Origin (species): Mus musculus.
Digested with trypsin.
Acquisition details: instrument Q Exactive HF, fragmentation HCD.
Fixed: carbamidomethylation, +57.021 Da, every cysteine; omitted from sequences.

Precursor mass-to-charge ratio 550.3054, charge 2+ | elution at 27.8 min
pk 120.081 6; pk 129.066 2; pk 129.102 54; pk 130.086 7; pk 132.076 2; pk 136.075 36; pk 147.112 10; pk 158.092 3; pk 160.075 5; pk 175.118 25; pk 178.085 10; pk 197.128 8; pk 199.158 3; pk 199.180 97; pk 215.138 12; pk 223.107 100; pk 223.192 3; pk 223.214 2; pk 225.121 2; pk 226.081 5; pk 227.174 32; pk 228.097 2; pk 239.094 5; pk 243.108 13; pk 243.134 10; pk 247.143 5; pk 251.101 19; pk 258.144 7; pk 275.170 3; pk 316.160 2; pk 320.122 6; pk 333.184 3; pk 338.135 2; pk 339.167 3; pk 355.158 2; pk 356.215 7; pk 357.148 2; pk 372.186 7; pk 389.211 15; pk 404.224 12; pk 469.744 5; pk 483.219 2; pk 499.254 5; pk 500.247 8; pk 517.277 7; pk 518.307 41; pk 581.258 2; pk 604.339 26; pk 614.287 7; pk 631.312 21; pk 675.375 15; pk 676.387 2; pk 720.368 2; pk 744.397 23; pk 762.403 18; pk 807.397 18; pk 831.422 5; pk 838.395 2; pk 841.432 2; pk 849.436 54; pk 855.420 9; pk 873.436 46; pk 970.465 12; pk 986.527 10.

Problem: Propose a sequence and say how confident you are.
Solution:
- IIEINQNQK: 0.99

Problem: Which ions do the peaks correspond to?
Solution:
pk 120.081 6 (?); pk 129.066 2 (?); pk 129.102 54 (y1-H2O); pk 130.086 7 (y1-NH3); pk 132.076 2 (?); pk 136.075 36 (?); pk 147.112 10 (y1); pk 158.092 3 (?); pk 160.075 5 (?); pk 175.118 25 (?); pk 178.085 10 (?); pk 197.128 8 (?); pk 199.158 3 (?); pk 199.180 97 (a2); pk 215.138 12 (?); pk 223.107 100 (?); pk 223.192 3 (?); pk 223.214 2 (?); pk 225.121 2 (?); pk 226.081 5 (?); pk 227.174 32 (b2); pk 228.097 2 (?); pk 239.094 5 (?); pk 243.108 13 (?); pk 243.134 10 (?); pk 247.143 5 (?); pk 251.101 19 (?); pk 258.144 7 (y2-NH3); pk 275.170 3 (y2); pk 316.160 2 (y5 2+); pk 320.122 6 (?); pk 333.184 3 (?); pk 338.135 2 (?); pk 339.167 3 (?); pk 355.158 2 (?); pk 356.215 7 (b3); pk 357.148 2 (int(NQN)); pk 372.186 7 (y3-NH3); pk 389.211 15 (y3); pk 404.224 12 (?); pk 469.744 5 (?); pk 483.219 2 (?); pk 499.254 5 (?); pk 500.247 8 (y4-NH3); pk 517.277 7 (y4); pk 518.307 41 (?); pk 581.258 2 (?); pk 604.339 26 (?); pk 614.287 7 (y5-NH3); pk 631.312 21 (y5); pk 675.375 15 (?); pk 676.387 2 (?); pk 720.368 2 (?); pk 744.397 23 (y6); pk 762.403 18 (?); pk 807.397 18 (?); pk 831.422 5 (?); pk 838.395 2 (?); pk 841.432 2 (?); pk 849.436 54 (?); pk 855.420 9 (y7-H2O); pk 873.436 46 (y7); pk 970.465 12 (?); pk 986.527 10 (y8).

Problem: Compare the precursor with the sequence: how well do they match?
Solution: Computed m/z 550.3089, giving -6.4 ppm error.